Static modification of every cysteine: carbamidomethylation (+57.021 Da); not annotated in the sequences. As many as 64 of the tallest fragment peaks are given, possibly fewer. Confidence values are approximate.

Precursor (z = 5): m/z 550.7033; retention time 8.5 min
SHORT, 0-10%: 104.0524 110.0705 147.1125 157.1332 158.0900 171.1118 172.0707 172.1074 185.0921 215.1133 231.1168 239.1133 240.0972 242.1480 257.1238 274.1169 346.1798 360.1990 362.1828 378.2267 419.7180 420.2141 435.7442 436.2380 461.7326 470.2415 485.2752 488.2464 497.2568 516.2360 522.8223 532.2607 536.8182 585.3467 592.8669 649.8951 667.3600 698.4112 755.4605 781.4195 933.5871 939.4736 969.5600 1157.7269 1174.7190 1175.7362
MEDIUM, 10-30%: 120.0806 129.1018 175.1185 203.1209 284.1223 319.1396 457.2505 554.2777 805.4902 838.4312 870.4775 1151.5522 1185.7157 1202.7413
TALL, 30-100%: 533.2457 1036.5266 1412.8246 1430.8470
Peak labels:
y1 +R: 175.1185
y3 +NA: 360.1990
y4 +H: 497.2568
y5 +G: 554.2777
y6 +L: 667.3600
y8 +GN: 838.4312
y8^2: 419.7180
y9 +T: 939.4736
y9^2: 470.2415
y10 +P: 1036.5266
y10^3: 346.1798
y11 +D: 1151.5522
b2 +QQ: 257.1238
b10: 1202.7413
b12 +LD: 1430.8470
y1-17: 158.0900
b2-18: 239.1133
b2-17: 240.0972
b9-17^2: 536.8182
b10-17: 1185.7157
b10-18^2: 592.8669
b11-17^2: 649.8951
b12-18: 1412.8246
int(LG): 171.1118
int(GN): 172.0707
int(QL): 242.1480
int(DPA): 284.1223
imm. H: 110.0705
Top hit: QQLQKPRPIILDPADPTGNLGHNAR
Certainty: confident, 99%
Elemental formula: C119H197N39O36
Theoretical neutral mass: 2748.4783 Da
Matched intensity: 52%
Observed mass: 2748.480 Da
Order not shown by the fragments: L3-I10, L11-D12, P13-A14, G18-N19, N23-A24

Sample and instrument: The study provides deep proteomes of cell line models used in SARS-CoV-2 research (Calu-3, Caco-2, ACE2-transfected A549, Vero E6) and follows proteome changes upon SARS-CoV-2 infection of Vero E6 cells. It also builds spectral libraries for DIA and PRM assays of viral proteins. Conditions of this sample: material: cells. The digestion used trypsin. The mass spectrometer used for acquisition was Orbitrap Fusion Lumos.